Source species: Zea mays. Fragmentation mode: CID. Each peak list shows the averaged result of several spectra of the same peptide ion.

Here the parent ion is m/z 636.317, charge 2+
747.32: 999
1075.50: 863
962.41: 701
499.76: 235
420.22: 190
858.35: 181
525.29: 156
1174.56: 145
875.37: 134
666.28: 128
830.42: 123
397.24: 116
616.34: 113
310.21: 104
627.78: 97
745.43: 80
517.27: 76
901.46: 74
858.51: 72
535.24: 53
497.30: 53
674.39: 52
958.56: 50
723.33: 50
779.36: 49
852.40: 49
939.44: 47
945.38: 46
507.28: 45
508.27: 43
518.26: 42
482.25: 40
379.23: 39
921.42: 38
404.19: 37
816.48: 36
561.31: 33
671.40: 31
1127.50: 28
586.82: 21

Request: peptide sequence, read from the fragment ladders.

The neutral mass calculated from the precursor m/z 636.317 and charge 2+ is 1270.619 Da.

From a start of water plus a proton (19.018), the y ions read from the C-terminal end:
y ion 420.22: +401.20 = a gap, not read here
y ion 535.24: +115.02 = D
y ion 747.32: +212.08 = perhaps D + P (order unknown)
y ion 875.37: +128.05 = Q
y ion 962.41: +87.04 = S
y ion 1075.50: +113.09 = L/I
y ion 1174.56: +99.06 = V
MH+ minus the last y ion: 97.07 = P

b series, N-terminal residue first, counted from a proton (1.007):
b ion 310.21: +309.20 = a gap, not read here
b ion 397.24: +87.03 = S
b ion 525.29: +128.05 = Q
b ion 852.40: +327.11 = a gap, not read here
b ion 939.44: +87.04 = S
From the final b ion to the whole peptide (MH+ minus water): 314.18 = perhaps K + W (order unknown)

Putting the steps together: PVLSQ{212.08}DS{314.18}. This is not a full sequence. Mass does not tell L from I, so L stands for either.

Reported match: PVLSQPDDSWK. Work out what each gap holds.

- PD: calculated 212.080, observed 212.08
- WK: calculated 314.174, observed 314.18
Peptide mass: 1270.619 Da (calculated).

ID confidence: 99%
Ion assignments: b3 310.21, b4-H2O 379.23, b4 397.24, y3 420.22, a5 497.30, b5-H2O 507.28, b5-NH3 508.27, b5 525.29, y4 535.24, y6 747.32, b8 852.40, y7-NH3 858.35, y7 875.37, b9-H2O 921.42, b9 939.44, y8-NH3 945.38, y8 962.41, y9 1075.50, y10 1174.56